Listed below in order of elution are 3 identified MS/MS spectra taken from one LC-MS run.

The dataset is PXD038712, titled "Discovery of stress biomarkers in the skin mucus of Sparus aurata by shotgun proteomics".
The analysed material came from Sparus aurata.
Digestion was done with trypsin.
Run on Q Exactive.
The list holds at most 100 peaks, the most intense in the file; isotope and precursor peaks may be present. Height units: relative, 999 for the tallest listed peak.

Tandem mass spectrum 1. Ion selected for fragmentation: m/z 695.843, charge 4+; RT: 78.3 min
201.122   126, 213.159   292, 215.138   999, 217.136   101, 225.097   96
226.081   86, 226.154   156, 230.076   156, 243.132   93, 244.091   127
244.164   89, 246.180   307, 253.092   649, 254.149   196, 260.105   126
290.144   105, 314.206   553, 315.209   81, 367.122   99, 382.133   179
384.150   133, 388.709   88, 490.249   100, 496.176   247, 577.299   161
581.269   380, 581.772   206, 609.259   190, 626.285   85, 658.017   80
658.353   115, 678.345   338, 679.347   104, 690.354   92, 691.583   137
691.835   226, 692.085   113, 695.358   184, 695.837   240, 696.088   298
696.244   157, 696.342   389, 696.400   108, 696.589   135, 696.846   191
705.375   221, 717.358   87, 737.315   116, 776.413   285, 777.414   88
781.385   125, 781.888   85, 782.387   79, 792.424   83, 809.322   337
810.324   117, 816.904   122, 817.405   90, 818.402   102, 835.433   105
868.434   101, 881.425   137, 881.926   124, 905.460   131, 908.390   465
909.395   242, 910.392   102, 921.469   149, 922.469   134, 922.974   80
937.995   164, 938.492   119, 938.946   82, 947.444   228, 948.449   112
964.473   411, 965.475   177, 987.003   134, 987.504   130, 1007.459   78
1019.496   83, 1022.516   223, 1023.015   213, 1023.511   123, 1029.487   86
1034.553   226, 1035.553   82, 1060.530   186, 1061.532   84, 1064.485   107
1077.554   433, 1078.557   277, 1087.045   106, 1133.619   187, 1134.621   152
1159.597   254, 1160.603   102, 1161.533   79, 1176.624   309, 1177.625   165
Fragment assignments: [(246.18, "y2"), (490.25, "y4"), (705.38, "y6"), (776.41, "y7"), (388.71, "y7(2+)"), (905.46, "y8"), (1019.50, "y9"), (987.00, "y17(2+)"), (1022.52, "y18(2+)"), (253.09, "b2"), (382.13, "b3"), (496.18, "b4"), (609.26, "b5"), (737.32, "b6"), (717.36, "b12(2+)"), (781.39, "b13(2+)"), (816.90, "b14(2+)"), (881.43, "b15(2+)"), (1029.49, "b18-18(2+)"), (225.10, "a2"), (581.27, "a5"), (691.58, "precursor-17(4+)"), (695.84, "precursor(4+)"), (691.84, "precursor-17(4+) 13C"), (692.09, "precursor-17(4+) 13C2"), (696.09, "precursor(4+) 13C"), (696.34, "precursor(4+) 13C2"), (696.59, "precursor(4+) 13C3"), (777.41, "y7 13C"), (781.89, "b13(2+) 13C"), (782.39, "b13(2+) 13C2"), (817.41, "b14(2+) 13C"), (881.93, "b15(2+) 13C"), (987.50, "y17(2+) 13C"), (1023.02, "y18(2+) 13C"), (1023.51, "y18(2+) 13C2")]
Best candidate: DHENLQAELNRLQAENEASKDEVK (prob. 99%)

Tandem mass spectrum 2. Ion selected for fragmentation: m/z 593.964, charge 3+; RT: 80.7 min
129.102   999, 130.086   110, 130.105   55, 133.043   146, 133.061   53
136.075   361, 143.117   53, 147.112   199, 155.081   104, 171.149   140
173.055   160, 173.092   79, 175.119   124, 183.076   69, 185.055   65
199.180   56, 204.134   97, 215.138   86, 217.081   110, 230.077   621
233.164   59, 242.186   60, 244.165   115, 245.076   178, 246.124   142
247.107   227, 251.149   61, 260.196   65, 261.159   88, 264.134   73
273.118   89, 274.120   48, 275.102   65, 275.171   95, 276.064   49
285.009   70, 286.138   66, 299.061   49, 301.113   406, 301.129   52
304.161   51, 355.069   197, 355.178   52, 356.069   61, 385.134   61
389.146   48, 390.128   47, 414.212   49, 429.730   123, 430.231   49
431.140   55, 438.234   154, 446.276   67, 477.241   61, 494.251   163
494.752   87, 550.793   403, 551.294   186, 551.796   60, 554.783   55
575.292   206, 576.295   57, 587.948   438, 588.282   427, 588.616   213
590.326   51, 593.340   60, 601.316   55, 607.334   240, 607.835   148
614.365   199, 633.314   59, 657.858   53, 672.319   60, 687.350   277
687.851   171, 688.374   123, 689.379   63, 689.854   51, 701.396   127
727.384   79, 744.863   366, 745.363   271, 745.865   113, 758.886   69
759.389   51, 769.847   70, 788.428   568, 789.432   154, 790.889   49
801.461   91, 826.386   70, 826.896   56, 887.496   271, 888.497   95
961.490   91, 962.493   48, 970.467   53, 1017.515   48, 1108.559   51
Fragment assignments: [(147.11, "y1"), (204.13, "y2"), (275.17, "y3"), (438.23, "y4"), (575.29, "y5"), (688.37, "y6"), (801.46, "y7"), (961.49, "y8"), (1108.56, "y9"), (554.78, "y9(2+)"), (769.85, "y13(2+)"), (242.19, "b2"), (672.32, "b6"), (129.10, "y1-18"), (130.09, "y1-17"), (133.04, "imm(C(cam))"), (136.08, "imm(Y)"), (130.11, "y1-18 13C"), (576.30, "y5 13C"), (689.38, "y6 13C"), (962.49, "y8 13C")]
Best candidate: LKDEADFC[Carbamidomethyl]IIHYAGK (prob. 99%)

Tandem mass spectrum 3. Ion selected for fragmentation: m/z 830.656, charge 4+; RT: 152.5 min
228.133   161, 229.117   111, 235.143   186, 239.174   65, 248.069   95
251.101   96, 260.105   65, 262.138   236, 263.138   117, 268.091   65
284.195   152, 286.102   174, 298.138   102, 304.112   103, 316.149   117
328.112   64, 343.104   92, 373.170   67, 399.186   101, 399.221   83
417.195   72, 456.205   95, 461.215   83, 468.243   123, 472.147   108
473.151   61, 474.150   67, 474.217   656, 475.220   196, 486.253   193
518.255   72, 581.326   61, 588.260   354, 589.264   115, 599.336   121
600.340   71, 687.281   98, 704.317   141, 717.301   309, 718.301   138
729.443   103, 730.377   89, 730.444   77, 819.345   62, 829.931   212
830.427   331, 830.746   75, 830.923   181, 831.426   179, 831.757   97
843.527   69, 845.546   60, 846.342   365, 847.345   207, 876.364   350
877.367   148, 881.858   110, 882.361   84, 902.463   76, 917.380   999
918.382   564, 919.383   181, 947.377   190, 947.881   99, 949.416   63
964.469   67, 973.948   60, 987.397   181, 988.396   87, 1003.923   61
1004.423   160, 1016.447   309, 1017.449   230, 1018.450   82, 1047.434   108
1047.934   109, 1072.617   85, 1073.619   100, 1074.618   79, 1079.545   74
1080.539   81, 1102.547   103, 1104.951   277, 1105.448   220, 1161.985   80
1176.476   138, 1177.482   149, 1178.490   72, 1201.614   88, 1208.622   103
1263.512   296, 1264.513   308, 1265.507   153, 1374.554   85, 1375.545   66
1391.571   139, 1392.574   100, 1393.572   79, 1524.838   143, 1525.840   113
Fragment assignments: [(518.26, "y4"), (704.32, "y6"), (819.35, "y7"), (876.36, "y8"), (1004.42, "y9"), (304.11, "b3"), (417.20, "b4"), (902.46, "b8"), (987.40, "y9-17"), (286.10, "b3-18"), (399.19, "b4-18"), (877.37, "y8 13C"), (988.40, "y9-17 13C")]
Best candidate: DSTLIMQLLRDNLTLWTSDVQGDGEEQNK (prob. 90%)